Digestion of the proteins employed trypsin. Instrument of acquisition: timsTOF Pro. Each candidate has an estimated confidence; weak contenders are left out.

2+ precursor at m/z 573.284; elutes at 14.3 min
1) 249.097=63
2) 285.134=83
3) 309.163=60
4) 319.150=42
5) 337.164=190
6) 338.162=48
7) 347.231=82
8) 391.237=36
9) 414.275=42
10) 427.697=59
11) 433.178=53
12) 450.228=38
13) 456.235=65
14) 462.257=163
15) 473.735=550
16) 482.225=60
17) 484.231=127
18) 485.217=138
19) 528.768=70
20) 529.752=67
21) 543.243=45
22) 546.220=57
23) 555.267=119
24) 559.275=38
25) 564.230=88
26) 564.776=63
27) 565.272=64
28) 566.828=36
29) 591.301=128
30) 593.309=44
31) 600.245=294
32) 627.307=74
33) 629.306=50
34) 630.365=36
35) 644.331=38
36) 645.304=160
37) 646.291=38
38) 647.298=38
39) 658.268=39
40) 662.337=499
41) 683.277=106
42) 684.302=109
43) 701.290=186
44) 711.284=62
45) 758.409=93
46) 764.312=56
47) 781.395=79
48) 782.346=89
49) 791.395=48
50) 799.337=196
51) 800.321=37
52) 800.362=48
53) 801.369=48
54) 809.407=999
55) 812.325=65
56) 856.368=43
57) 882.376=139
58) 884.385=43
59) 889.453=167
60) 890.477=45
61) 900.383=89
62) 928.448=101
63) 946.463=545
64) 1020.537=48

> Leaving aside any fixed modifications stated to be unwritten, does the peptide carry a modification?
None.

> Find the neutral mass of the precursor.
1144.553 Da, the result of (m/z minus 1.00728) times 2.

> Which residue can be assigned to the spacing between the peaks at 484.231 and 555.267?
The residue mass of alanine (A) is 71.037, which matches the gap of 71.036.

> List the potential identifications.
AQHFAEDTVK - 99%

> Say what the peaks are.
{"int HF": 285.13, "a3": 309.16, "b3-H2O": 319.15, "b3": 337.16, "y3": 347.23, "a4": 456.24, "y4": 462.26, "y8++": 473.74, "b4": 484.23, "int HFAE": 485.22, "y9-H2O++": 528.77, "b5": 555.27, "parent-NH3++": 564.78, "y5": 591.30, "y6-H2O": 644.33, "y6-NH3": 645.30, "y6": 662.34, "b6": 684.30, "y7-H2O": 791.40, "b7": 799.34, "y7": 809.41, "b8-H2O": 882.38, "b8": 900.38, "y8-H2O": 928.45, "y8": 946.46}

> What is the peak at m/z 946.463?
m/z 946.463 = y8; the last 8 residues (HFAEDTVK), charge 1+.

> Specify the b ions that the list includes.
b3, b4, b5, b6, b7 and b8.